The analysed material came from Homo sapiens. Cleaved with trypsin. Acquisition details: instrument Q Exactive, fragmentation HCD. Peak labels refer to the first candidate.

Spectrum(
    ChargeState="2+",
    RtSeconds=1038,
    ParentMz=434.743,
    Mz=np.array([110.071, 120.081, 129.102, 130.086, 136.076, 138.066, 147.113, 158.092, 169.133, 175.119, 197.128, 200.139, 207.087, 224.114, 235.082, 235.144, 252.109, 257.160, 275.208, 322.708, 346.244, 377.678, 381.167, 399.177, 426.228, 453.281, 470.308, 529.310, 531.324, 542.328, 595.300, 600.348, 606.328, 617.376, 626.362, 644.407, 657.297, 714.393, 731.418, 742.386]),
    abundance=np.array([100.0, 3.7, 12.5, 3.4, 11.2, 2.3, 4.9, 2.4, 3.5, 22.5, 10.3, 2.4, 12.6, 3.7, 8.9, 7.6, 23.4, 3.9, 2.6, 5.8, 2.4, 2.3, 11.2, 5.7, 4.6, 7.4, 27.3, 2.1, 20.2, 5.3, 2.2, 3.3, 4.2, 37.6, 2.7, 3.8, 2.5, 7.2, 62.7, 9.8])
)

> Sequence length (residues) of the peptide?
Residues: 7.

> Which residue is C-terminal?
Arginine [R].

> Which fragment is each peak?
| m/z | ion |
|---|---|
| 110.071 | Imm-H |
| 120.081 | Imm-F |
| 158.092 | y1-NH3 |
| 169.133 | PV-CO internal |
| 175.119 | y1 |
| 197.128 | PV internal |
| 224.114 | a2 |
| 235.082 | b2-NH3 |
| 252.109 | b2 |
| 257.160 | y2-NH3 |
| 381.167 | b3-H2O |
| 399.177 | b3 |
| 426.228 | precursor-NH3++ |
| 453.281 | y4-NH3 |
| 470.308 | y4 |
| 595.300 | b5 |
| 600.348 | y5-NH3 |
| 617.376 | y5 |
| 714.393 | y6-NH3 |
| 731.418 | y6 |

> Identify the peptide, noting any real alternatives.
HNFPVVR (prob. 99%)

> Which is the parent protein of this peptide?
Cardiac-enriched FHL2-interacting protein (CEFIP, Q711Q0), residues 1230 to 1236.